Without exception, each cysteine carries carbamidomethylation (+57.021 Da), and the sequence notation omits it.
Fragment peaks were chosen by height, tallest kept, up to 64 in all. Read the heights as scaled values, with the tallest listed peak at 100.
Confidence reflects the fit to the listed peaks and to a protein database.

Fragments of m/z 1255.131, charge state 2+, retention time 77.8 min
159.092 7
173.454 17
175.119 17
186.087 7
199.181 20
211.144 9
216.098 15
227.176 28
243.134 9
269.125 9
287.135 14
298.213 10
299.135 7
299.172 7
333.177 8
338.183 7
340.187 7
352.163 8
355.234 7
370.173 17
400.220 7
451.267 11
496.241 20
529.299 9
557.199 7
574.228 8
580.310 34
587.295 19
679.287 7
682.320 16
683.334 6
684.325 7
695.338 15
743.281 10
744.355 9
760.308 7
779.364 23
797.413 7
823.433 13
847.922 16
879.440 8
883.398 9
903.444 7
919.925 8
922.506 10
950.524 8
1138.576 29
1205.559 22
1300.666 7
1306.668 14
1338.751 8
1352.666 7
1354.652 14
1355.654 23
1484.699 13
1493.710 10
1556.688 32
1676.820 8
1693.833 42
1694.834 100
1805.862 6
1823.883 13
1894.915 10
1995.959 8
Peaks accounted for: 175.119 y1; 338.183 y2; 451.267 y3; 580.310 y4; 695.338 y5; 823.433 y6; 922.506 y7; 1138.576 y9; 1354.652 y11; 1355.654 y11 isotope
Hits: {"IVANTTAELLETDSEVKDEIYR": "90%"}
PTMs: none
Chemical formula: C108H177N27O41
Monoisotopic mass: 2508.2595 Da
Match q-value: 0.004
Precursor neutral mass: 2508.247 Da
Stretches of unproven order: I1-E11, T12-D13, S14-E15

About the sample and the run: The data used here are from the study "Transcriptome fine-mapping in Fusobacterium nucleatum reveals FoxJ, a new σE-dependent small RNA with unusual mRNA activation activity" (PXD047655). Species of origin: Fusobacterium nucleatum subsp. nucleatum ATCC 23726. Sample conditions: strain: ATCC 23726; material: cells; genome: NZ_CP028109.1. Peptides were produced with trypsin as the protease. Recorded with HCD fragmentation (instrument: Orbitrap Fusion).